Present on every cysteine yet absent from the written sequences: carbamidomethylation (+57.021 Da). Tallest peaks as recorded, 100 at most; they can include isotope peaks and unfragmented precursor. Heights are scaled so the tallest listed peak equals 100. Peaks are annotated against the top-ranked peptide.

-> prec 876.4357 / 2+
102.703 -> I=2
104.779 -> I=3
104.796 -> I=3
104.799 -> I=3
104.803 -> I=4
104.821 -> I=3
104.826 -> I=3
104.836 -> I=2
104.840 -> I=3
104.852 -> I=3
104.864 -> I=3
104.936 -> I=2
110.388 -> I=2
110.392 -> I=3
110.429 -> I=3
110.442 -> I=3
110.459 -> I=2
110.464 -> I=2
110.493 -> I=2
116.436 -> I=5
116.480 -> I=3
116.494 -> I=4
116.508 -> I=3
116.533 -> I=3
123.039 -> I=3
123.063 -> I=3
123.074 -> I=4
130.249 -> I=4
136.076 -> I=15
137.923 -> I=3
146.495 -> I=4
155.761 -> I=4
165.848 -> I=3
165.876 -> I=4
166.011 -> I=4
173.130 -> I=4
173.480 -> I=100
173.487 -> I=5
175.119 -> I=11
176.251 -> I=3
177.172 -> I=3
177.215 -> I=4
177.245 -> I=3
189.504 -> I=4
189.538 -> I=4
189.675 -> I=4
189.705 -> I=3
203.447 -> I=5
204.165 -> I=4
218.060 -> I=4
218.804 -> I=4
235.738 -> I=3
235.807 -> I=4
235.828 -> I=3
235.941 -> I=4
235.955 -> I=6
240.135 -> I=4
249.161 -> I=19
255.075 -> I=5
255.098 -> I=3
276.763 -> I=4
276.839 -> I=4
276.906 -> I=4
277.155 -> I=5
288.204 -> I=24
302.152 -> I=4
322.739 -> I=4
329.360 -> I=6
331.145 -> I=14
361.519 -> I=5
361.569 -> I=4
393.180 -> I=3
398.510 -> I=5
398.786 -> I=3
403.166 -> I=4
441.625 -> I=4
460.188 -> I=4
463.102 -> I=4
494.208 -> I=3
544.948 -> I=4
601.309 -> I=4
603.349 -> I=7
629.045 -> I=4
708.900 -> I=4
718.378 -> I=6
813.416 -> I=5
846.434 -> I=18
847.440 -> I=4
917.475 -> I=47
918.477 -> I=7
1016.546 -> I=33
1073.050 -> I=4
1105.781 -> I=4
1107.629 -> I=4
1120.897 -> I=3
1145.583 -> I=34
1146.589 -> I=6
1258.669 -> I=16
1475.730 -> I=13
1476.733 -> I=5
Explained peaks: 175.119 y1 | 288.204 y2 | 603.349 y5 | 718.378 y6 | 846.434 y7 | 917.475 y8 | 1016.546 y9 | 1145.583 y10 | 1258.669 y11 | 1475.730 y13 | 277.155 b2 | 494.208 b4 | 249.161 a2 | 331.145 LGC internal | 403.166 CLE internal | 460.188 GCLE internal | 136.076 imm(Y) | 847.440 y7 13C | 918.477 y8 13C | 1146.589 y10 13C | 1476.733 y13 13C
Peptide: YLGCLEVAQDVTDIR 0.99
Calculated monoisotopic mass: 1750.8560 Da
Intensity explained: 44%
Protein's organism: Nitratidesulfovibrio vulgaris
Precursor neutral mass: 1750.857 Da

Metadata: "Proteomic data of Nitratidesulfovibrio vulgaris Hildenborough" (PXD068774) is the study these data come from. Sample source (organism): Nitratidesulfovibrio vulgaris str. Hildenborough. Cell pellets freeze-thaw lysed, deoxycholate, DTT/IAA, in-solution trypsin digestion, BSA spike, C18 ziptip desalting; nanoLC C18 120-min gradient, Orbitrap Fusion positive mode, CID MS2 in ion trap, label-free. Sample conditions: strain: Hildenborough DSM 644; material: whole cell pellet; treatment: no sulfamethoxazole; dose: 0 µM; medium: hydrogen, acetate, sulfate; time: day 31, late stationary phase; extract: tryptic digest of crude extract. Proteins were digested with trypsin. The fragmentation method was HCD, and the measurements were made on Orbitrap Fusion.